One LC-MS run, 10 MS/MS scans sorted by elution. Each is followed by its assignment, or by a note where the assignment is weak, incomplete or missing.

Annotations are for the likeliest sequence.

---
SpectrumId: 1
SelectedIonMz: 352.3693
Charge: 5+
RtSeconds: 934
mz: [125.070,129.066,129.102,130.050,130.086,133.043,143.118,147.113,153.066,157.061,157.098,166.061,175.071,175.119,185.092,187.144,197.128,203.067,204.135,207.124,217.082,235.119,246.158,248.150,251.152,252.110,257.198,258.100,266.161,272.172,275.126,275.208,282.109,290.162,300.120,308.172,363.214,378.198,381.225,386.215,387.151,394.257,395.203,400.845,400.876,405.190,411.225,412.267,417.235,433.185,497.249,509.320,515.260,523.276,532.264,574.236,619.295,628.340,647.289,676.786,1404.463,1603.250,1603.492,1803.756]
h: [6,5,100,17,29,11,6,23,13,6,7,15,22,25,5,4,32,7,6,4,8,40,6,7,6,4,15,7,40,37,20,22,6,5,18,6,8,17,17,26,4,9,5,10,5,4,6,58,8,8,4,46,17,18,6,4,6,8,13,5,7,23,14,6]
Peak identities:
y1-H2O: 129.102
y1-NH3: 130.086
y1: 147.113
a2: 175.071
b2: 203.067
y2-H2O: 257.198
y2: 275.208
int(PSD-H2O): 282.109
int(PSD): 300.120
int(GLH): 308.172
int(PHK): 363.214
int(PSDS): 387.151
y3-H2O: 394.257
int(SGLH): 395.203
y3: 412.267
y4: 509.320
a6: 619.295
b6: 647.289
Leading candidate: DSGLHHPSDSTDPHKK (90%)

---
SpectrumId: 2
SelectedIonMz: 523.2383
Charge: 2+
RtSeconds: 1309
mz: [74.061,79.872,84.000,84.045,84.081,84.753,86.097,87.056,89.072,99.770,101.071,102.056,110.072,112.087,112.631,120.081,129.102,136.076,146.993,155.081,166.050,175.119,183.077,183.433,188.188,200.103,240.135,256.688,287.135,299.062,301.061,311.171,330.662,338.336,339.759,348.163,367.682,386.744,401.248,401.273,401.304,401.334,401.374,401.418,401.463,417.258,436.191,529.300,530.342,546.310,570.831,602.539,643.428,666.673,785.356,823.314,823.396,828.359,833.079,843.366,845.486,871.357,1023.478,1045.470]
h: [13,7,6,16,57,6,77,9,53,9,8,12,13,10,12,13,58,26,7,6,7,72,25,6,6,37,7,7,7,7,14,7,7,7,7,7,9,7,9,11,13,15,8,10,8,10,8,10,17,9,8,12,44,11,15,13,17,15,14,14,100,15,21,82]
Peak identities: none
Leading candidate: unknown

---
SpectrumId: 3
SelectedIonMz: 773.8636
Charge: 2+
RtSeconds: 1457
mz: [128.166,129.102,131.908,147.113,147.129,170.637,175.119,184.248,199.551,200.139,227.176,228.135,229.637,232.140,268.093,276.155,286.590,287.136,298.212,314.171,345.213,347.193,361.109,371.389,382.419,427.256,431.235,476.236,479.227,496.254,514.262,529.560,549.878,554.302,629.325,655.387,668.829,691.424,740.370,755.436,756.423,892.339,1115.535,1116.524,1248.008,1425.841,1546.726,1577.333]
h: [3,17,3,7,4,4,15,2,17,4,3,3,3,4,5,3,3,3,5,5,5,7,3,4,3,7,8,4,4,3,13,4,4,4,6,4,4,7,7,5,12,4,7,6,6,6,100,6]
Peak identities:
y1: 175.119
y2: 232.140
b3: 287.136
y6: 655.387
b7: 892.339
precursor: 1546.726
Leading candidate: TGQC(+57.02)EC(+57.02)RPNVIGR (90%)

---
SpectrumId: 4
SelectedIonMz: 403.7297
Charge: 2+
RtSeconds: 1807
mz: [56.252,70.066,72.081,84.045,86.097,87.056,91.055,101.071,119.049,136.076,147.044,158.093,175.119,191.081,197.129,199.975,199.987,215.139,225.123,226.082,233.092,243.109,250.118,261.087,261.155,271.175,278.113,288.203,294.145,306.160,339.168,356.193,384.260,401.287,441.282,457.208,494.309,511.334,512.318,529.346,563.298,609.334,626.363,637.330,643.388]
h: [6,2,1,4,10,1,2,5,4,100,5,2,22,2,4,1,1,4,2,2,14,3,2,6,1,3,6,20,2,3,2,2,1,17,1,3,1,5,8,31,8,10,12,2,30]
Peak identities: none
Leading candidate: none found

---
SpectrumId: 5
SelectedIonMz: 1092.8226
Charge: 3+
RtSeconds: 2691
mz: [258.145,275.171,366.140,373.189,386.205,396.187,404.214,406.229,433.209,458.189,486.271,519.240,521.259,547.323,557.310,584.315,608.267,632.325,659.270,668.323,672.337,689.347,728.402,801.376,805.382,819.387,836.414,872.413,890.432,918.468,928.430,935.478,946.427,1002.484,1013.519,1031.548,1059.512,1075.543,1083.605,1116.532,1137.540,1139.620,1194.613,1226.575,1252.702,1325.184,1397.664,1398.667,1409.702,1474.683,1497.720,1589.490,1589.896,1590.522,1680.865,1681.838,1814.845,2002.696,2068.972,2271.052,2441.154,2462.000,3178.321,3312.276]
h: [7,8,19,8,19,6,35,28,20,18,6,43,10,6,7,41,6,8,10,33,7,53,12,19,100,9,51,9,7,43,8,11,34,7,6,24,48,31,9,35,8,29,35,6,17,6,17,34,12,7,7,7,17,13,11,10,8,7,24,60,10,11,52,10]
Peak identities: none
Leading candidate: no confident match

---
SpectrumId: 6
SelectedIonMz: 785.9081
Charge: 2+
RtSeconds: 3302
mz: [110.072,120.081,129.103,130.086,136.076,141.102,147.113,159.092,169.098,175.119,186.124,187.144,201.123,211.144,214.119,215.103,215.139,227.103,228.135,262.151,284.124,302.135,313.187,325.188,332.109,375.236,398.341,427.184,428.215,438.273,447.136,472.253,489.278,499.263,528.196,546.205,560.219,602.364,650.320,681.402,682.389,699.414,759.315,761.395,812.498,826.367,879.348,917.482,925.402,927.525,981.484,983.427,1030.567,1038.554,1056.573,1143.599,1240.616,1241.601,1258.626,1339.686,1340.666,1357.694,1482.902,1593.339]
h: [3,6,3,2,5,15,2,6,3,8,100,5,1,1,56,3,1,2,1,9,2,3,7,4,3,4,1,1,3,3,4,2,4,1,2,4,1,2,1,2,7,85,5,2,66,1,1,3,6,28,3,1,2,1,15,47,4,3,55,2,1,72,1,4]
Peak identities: none
Leading candidate: unknown

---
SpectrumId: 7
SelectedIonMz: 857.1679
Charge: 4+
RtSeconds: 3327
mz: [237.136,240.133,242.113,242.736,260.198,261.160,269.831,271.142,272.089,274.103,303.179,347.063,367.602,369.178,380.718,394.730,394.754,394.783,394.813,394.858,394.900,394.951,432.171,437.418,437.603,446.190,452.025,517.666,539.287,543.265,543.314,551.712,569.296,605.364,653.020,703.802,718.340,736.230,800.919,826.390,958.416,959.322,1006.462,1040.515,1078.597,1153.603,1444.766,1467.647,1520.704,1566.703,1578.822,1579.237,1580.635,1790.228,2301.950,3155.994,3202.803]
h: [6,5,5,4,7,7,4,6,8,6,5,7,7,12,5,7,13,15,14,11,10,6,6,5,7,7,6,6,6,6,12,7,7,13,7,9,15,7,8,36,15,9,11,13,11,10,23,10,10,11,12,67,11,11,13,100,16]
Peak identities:
y2: 260.198
b3: 271.142
y5: 543.314
b10: 958.416
y9: 1040.515
y10: 1153.603
Leading candidate: GNVAGDSKNDPPKEAESFMAQVIVM(+15.99)NHPGEIK (60%)

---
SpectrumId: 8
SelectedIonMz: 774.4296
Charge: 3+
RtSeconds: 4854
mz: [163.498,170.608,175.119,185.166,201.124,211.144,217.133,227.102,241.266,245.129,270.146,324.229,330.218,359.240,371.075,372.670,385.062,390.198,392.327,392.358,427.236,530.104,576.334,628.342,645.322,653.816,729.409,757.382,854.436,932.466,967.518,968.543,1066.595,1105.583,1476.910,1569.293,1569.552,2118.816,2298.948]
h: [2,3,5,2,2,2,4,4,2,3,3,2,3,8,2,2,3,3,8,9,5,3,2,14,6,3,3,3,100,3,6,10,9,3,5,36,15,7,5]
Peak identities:
y1: 175.119
int(SL): 201.124
int(LP): 211.144
int(PF-CO): 217.133
int(EP): 227.102
int(PF): 245.129
b3-H2O: 270.146
int(PLI): 324.229
y3: 359.240
y6: 628.342
int(PFISAE): 645.322
y7: 757.382
y8: 854.436
b9: 932.466
y9: 967.518
y10: 1066.595
Leading candidate: SSLPFISAEPLIVLPEGPDAIR (90%)

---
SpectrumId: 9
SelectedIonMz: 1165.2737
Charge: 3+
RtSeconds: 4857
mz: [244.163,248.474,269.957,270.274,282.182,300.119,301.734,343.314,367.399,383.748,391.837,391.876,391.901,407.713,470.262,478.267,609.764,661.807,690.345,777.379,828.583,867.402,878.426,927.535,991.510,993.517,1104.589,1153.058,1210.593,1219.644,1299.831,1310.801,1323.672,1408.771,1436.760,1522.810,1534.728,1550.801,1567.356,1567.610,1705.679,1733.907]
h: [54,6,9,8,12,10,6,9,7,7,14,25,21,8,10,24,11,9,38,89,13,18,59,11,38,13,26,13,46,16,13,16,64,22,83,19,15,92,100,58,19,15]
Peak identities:
y2: 244.163
int(PLA): 282.182
int(SPD): 300.119
int(NELL): 470.262
y4: 478.267
y6: 690.345
y7: 777.379
b7: 867.402
y8: 878.426
y9: 991.510
y10: 1104.589
b10: 1210.593
b11: 1323.672
a12: 1408.771
b12: 1436.760
a13: 1522.810
b13: 1550.801
Leading candidate: MSIYESRPFVIINPLAIDSNELLTSPDSFPK (90%)

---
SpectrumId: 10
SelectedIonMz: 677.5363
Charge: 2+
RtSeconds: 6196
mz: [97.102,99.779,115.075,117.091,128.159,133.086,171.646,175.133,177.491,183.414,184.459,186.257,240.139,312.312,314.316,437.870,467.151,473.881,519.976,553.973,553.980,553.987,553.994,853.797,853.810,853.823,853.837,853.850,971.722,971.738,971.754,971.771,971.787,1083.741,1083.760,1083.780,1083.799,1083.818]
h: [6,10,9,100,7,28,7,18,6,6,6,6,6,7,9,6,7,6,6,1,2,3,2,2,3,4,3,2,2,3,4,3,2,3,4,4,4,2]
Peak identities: none
Leading candidate: no reliable match

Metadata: Sample origin: Schistosoma mansoni. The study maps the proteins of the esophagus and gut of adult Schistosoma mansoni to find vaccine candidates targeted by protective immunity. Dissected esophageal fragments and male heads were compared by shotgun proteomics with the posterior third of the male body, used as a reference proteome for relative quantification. Recorded for this sample: material: esophageal fragment; time: adult, 45 days after mouse infection. Peptides were produced with trypsin as the protease.